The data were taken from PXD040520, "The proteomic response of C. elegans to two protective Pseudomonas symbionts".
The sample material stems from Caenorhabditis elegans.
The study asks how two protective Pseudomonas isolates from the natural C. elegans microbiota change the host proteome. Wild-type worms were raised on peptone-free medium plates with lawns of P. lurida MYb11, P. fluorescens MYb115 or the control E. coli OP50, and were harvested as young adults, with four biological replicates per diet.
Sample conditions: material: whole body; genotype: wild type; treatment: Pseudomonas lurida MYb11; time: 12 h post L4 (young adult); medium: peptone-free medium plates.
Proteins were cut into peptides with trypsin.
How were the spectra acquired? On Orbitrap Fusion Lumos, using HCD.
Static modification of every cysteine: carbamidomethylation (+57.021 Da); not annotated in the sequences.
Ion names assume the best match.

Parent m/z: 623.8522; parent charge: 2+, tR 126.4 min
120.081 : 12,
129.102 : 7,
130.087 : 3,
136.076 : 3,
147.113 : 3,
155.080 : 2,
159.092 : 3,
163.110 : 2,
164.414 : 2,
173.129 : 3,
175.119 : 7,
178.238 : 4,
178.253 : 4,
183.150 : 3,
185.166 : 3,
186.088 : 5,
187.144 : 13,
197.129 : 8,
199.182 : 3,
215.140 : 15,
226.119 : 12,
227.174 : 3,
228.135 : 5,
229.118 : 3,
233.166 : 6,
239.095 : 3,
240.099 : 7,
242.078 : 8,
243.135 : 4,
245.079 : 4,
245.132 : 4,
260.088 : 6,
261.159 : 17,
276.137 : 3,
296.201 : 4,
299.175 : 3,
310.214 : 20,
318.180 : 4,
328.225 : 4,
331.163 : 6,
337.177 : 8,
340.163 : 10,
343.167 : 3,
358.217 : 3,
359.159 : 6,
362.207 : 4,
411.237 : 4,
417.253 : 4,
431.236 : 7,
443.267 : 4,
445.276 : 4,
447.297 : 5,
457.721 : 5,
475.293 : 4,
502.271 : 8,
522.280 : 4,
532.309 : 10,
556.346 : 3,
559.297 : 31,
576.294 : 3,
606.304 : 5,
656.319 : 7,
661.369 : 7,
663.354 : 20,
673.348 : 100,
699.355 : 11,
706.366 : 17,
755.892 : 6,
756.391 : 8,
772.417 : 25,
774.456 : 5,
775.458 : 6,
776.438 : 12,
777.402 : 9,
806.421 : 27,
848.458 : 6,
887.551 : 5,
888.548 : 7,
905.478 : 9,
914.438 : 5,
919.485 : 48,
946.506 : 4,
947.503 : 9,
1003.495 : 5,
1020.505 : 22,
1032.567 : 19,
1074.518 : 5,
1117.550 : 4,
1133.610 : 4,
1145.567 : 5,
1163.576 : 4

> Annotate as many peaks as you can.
{"y1": 175.119, "y4": 576.294, "y5": 673.348, "y5²⁺": 337.177, "y6": 772.417, "y7": 919.485, "y8": 1032.567, "y9": 1133.610, "b2": 215.140, "b3": 328.225, "b4": 475.293, "y5-NH3": 656.319, "b2-H2O": 197.129, "b3-H2O": 310.214, "b5-H2O": 556.346, "a2": 187.144, "a4": 447.297, "TIF internal": 362.207, "imm. F": 120.081}

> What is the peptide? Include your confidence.
* LTIFVPQICR [99%]